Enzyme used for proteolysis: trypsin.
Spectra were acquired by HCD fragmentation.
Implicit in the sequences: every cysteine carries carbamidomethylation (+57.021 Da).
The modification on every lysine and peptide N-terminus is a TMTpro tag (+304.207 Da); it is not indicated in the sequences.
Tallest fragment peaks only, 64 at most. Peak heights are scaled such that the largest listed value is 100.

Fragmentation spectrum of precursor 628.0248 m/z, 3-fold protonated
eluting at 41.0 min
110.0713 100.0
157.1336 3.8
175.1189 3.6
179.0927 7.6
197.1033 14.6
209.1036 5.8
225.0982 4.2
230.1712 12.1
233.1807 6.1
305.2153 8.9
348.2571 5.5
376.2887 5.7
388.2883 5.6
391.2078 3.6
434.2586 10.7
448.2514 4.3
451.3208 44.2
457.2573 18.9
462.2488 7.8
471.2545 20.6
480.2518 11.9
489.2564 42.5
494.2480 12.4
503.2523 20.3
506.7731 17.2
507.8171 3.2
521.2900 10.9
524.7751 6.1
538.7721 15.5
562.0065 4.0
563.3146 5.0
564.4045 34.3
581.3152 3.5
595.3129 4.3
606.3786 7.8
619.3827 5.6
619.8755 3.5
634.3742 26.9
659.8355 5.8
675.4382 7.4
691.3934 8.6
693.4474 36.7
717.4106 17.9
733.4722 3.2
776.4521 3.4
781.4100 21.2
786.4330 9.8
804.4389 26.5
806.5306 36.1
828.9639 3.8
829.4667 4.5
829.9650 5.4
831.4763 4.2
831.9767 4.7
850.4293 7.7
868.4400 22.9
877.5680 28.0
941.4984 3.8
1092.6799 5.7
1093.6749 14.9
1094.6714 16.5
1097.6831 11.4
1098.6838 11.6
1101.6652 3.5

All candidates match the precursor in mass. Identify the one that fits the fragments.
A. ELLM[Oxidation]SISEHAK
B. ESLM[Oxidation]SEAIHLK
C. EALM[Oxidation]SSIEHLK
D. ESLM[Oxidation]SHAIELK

D - ESLM[Oxidation]SHAIELK. Matched ions (b and y): 2 for A, 10 for B, 4 for C and 16 for D.

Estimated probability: 99%
Assignments: 110.07 H immonium; 451.32 y1; 693.45 y3; 806.53 y4; 564.40 y2; 877.57 y5; 634.37 b3; 804.44 b5-CH4SO; 868.44 b5; 781.41 b4; 503.25 b6++; 717.41 b4-CH4SO; 538.77 b7++; 197.10 SH-CO internal; 494.25 b6-H2O++; 521.29 b2; 434.26 b1; 305.22 whole tag; 606.38 a3; 850.43 b5-H2O; 675.44 y3-H2O; 659.84 b9++; 209.10 HA internal; 595.31 b8++; 225.10 SH internal; 941.50 b6-CH4SO; 1101.67 y7; 507.82 y6++